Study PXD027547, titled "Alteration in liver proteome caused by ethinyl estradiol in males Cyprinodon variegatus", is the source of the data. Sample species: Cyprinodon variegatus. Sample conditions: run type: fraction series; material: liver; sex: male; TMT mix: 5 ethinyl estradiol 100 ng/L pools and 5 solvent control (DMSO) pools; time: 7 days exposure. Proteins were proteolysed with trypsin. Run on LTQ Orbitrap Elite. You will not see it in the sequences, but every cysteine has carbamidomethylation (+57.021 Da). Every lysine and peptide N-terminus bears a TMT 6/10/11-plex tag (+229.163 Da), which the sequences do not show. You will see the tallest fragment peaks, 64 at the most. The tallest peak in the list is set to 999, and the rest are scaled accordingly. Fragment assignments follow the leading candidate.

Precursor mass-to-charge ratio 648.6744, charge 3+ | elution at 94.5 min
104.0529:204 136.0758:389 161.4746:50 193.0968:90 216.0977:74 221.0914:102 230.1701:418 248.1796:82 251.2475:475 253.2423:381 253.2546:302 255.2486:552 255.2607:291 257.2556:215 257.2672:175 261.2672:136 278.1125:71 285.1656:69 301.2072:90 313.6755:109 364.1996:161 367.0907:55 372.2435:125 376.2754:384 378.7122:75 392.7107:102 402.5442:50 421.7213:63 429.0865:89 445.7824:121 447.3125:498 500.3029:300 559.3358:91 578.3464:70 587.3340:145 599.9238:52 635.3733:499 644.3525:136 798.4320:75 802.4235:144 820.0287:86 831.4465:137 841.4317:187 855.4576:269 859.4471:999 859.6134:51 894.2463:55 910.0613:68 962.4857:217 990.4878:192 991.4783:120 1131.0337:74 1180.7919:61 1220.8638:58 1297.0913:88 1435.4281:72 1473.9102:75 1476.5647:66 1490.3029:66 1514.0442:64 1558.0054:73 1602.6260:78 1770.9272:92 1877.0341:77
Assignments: y1 376.2754, y2 447.3125, y3 578.3464, y4 635.3733, y5 798.4320, y6 855.4576, b1 301.2072, b2 372.2435, b3 500.3029, b4 587.3340, b5 644.3525, b7 802.4235, b8 859.4471, b9 990.4878, b8-H2O 841.4317, a4 559.3358, a8 831.4465, a9 962.4857, internal GY-CO 193.0968, internal QS 216.0977, internal GY 221.0914, internal GYG 278.1125, imm. M 104.0529, imm. Y 136.0758, cleaved tag 230.1701
Call: AAQSGTGGMVGYGMAK
ID confidence: confident, 99%
Modified residues: only the fixed ones; Calculated mass: 1943.0010 Da; Precursor mass error: +0.2 ppm; Share of listed intensity explained: 54%; Cleavages seen: 14 of 15; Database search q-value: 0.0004; Observed mass: 1943.001 Da